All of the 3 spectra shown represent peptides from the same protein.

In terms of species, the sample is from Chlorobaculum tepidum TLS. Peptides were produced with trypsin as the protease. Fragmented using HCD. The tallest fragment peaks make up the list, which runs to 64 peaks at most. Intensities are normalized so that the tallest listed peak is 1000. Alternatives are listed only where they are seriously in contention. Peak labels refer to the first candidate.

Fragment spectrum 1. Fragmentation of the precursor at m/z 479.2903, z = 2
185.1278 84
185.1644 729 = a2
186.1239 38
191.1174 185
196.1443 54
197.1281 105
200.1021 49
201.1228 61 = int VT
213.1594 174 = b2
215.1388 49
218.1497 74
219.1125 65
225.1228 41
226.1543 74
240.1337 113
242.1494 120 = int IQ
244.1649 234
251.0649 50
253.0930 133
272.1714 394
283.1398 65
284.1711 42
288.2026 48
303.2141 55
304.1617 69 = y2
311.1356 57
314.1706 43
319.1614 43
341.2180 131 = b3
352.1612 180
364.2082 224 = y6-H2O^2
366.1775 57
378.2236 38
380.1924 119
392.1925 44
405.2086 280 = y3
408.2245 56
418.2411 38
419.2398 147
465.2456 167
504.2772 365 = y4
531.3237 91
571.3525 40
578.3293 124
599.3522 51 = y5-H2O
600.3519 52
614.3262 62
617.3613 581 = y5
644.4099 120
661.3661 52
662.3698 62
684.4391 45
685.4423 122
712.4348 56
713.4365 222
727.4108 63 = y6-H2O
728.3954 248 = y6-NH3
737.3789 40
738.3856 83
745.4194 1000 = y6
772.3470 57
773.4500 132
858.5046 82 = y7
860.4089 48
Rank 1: VIQLVTER [0.99]

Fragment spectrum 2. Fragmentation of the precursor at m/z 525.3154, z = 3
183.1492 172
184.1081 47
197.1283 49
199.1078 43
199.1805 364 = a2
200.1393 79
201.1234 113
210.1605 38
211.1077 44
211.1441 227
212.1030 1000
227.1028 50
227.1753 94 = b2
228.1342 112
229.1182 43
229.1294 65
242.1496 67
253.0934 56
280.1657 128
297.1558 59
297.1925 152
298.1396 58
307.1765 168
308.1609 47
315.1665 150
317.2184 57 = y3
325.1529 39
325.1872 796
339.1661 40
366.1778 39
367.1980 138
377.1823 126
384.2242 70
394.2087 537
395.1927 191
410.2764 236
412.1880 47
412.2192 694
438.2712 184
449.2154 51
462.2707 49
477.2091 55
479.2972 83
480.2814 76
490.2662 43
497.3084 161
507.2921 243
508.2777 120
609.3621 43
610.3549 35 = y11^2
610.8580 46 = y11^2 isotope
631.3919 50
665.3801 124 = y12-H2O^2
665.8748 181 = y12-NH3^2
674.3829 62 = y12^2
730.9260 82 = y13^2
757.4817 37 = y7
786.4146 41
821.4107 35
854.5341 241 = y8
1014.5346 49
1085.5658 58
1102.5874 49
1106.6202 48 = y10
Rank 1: LLQIDHPLVVEAVK [0.99]

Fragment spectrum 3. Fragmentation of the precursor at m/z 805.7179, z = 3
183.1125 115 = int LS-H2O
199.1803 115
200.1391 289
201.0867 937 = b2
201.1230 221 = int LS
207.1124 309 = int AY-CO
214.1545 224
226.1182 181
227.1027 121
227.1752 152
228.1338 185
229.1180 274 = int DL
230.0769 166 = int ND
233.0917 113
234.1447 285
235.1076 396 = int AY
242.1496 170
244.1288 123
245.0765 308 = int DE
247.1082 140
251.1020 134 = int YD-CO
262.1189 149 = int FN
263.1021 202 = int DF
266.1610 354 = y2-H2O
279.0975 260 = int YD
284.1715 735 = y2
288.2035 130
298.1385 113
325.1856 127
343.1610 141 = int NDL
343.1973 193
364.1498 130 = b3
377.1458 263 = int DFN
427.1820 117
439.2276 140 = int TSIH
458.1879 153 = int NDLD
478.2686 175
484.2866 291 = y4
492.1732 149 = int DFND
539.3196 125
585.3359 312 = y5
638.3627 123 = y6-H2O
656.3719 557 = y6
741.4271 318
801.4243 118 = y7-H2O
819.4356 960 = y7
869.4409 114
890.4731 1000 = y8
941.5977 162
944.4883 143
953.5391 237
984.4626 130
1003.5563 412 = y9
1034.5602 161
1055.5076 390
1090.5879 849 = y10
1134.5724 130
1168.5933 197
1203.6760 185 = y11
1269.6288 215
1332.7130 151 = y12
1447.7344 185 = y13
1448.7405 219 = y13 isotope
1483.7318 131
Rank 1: AEYDFNDLDELSLAYATSIHK [0.99]

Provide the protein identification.
ATP-dependent RecD2 DNA helicase (recD2, Q8KCL3).

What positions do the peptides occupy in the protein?
LLQIDHPLVVEAVK (251-264), VIQLVTER (533-540), AEYDFNDLDELSLAYATSIHK (637-657).

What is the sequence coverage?
43 of 734 residues covered (6%).